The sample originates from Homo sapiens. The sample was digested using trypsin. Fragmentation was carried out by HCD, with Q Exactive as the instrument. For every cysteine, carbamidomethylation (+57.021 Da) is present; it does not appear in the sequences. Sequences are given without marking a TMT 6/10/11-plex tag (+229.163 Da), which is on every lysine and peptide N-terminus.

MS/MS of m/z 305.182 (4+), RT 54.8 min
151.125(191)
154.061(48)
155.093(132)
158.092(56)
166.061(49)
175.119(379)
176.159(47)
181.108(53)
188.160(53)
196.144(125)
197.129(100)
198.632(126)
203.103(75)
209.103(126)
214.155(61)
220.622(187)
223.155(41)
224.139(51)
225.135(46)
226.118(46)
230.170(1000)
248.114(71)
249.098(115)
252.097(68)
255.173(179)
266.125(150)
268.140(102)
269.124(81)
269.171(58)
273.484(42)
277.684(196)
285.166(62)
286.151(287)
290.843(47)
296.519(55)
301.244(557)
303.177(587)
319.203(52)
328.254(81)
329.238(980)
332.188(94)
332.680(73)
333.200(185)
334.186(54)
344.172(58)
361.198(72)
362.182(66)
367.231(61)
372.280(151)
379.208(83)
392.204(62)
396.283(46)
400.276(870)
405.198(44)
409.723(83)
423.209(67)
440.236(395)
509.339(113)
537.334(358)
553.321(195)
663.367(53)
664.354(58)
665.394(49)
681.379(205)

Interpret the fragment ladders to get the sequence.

Neutral precursor mass: 1216.699 Da, from m/z 305.182 at charge 4+.

For the y series, read from the C-terminus and start from water plus a proton (19.018):
y1 175.119: +156.101 = R
y2 303.177: +128.058 = Q
y3 440.236: +137.059 = H
y4 553.321: +113.085 = L/I
y5 681.379: +128.058 = Q
The gap from the last y ion to the whole peptide (MH+) is 536.33, which corresponds to an unresolved gap

b ladder as read from the N-terminus, with a proton (1.007) as the base:
b1 329.238: +328.231 = V with the terminal +229.16
b2 400.276: +71.038 = A
b3 537.334: +137.058 = H
b4 665.394: +128.060 = Q

Matched peptide: VAHQLHQR. Calculated mass: 1216.699 Da. The steps do not tell L from I, so the letters chosen there are not shown by the ladders.

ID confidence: 99%
Fragment ions: y1-NH3 (158.092), y1 (175.119), int AH-CO (181.108), int AH (209.103), y3^2 (220.622), cleaved tag (230.170), int HQ (266.125), b3^2 (269.171), y6^3 (273.484), y2-H2O (285.166), y2-NH3 (286.151), a1 (301.244), y2 (303.177), b1 (329.238), y5-NH3^2 (332.680), b4^2 (333.200), a2 (372.280), int HQL (379.208), b2 (400.276), y6^2 (409.723), y3-NH3 (423.209), y3 (440.236), a3 (509.339), b3 (537.334), y4 (553.321), y5-NH3 (664.354), b4 (665.394), y5 (681.379)